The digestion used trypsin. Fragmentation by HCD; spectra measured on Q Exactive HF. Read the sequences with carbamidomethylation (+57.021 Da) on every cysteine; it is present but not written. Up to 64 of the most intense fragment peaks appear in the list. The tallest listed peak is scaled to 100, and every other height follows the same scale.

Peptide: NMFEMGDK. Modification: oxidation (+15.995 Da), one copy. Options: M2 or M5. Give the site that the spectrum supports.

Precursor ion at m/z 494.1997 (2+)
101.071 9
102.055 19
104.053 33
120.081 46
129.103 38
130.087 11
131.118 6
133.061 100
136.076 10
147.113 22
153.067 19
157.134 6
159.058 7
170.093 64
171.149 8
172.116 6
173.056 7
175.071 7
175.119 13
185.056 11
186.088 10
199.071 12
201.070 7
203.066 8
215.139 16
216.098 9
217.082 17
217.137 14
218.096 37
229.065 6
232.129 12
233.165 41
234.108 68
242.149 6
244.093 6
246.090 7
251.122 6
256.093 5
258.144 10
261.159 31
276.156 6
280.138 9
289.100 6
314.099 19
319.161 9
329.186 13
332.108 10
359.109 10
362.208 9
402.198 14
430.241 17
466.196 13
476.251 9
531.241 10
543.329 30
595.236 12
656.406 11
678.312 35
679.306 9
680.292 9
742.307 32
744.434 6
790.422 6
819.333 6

A fit to y4 at 466.196, y5 at 595.236 and y6 at 742.307 is obtained with M5 and not with M2. The answer is M5, corresponding to NMFEM(+15.99)GDK.

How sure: confident, 99%
What each peak is: 102.055 Imm-E, 104.053 Imm-M, 120.081 Imm-F, 129.103 y1-H2O, 130.087 y1-NH3, 147.113 y1, 218.096 a2, 229.065 b2-NH3, 246.090 b2, 319.161 y3, 402.198 y4-CH4SO, 466.196 y4, 531.241 y5-CH4SO, 595.236 y5, 678.312 y6-CH4SO, 742.307 y6